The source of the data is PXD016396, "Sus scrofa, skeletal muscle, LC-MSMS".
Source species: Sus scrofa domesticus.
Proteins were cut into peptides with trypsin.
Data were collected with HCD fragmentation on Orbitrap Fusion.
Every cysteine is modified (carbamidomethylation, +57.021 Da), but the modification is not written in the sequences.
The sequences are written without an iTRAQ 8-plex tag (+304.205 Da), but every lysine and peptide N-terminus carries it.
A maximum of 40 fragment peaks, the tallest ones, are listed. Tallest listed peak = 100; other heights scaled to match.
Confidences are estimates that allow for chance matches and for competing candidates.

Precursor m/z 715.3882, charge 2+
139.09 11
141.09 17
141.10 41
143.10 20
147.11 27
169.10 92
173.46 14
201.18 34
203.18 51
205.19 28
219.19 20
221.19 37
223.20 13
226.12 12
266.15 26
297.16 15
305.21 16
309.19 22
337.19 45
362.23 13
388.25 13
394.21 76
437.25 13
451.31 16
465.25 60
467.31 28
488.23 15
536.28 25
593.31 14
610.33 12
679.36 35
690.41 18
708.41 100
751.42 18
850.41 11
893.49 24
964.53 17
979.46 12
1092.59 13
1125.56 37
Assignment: TSADGNEK 0.90
Modified residues: only the fixed ones; Elemental formula: C45[13C]14H100N16[15N]2O22; Calculated monoisotopic mass: 1428.7670 Da; Error: -3.6 ppm; Protein: Tyrosine 3-monooxygenase/tryptophan 5-monooxygenase activation protein gamma (YWHAG, A0A4X1UM41); Protein positions: 70-77
Peak identities:
451.31	y1
751.42	y4
679.36	b4
850.41	b6
979.46	b7
305.21	intact tag